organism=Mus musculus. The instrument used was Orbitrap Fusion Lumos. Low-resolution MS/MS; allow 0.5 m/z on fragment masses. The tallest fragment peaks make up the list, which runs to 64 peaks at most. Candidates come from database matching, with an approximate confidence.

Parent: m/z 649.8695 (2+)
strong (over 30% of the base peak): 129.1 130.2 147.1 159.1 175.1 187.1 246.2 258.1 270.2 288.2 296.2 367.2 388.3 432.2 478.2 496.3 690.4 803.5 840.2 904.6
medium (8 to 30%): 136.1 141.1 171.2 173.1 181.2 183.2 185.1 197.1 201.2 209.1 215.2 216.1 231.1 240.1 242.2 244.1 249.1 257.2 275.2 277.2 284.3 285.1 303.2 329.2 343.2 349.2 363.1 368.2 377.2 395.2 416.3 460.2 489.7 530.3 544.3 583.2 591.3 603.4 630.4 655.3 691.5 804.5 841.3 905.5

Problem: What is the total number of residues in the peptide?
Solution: The peptide is 12 residues long.

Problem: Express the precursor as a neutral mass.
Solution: The calculation (m/z − 1.00728) × 2 returns 1297.724 Da.

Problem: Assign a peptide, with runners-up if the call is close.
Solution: (-17.03)-QPSVTISSKIQK (99%)

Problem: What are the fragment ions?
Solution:
  147.1 y1
  275.2 y2
  388.3 y3
  603.4 y5
  690.4 y6
  803.5 y7
  904.6 y8
  209.1 b2
  296.2 b3
  395.2 b4
  496.3 b5
  129.1 y1-H2O
  257.2 y2-H2O
  377.2 b4-H2O
  478.2 b5-H2O
  591.3 b6-H2O
  181.2 a2
  367.2 a4
  691.5 y6 isotope
  804.5 y7 isotope
  905.5 y8 isotope